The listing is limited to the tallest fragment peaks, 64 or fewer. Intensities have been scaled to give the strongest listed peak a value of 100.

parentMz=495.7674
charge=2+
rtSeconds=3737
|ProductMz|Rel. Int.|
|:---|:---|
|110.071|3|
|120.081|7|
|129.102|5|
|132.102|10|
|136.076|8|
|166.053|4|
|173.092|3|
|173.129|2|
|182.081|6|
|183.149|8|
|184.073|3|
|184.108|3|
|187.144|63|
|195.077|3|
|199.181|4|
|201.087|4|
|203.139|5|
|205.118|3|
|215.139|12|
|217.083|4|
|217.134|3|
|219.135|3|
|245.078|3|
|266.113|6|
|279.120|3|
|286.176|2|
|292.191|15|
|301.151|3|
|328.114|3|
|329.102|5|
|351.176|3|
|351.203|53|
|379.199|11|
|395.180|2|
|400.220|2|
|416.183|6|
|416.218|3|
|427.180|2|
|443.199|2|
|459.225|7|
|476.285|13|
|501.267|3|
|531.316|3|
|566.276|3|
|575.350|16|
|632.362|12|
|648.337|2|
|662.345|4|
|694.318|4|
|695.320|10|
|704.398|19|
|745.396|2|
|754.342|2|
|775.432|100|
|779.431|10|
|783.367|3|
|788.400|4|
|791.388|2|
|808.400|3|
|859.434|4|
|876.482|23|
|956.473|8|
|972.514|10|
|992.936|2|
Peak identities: 120.081 (immonium F) | 132.102 (y1) | 184.108 (a2) | 195.077 (b2-NH3) | 203.139 (y2) | 531.316 (y5) | 632.362 (y6) | 779.431 (y7) | 788.400 (b7) | 859.434 (b8) | 876.482 (y8)
Candidates, best first:
#1 NPFTKEAAL - 0.99
Elemental formula: C45H71N11O14
Protein match: Regulation of nuclear pre-mRNA domain-containing protein 2 (RPRD2, Q5VT52)
Precursor neutral mass: 989.520 Da

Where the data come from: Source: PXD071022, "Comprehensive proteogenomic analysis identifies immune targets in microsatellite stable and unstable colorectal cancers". Organism: Homo sapiens. Conditions of this sample: material: primary tumor tissue (rectum); clinical group: rectum adenocarcinoma; extract: HLA class I peptides (W6/32 immunoprecipitation). Take into account that no protease digestion was applied to these peptides. Which instrument? Orbitrap Ascend.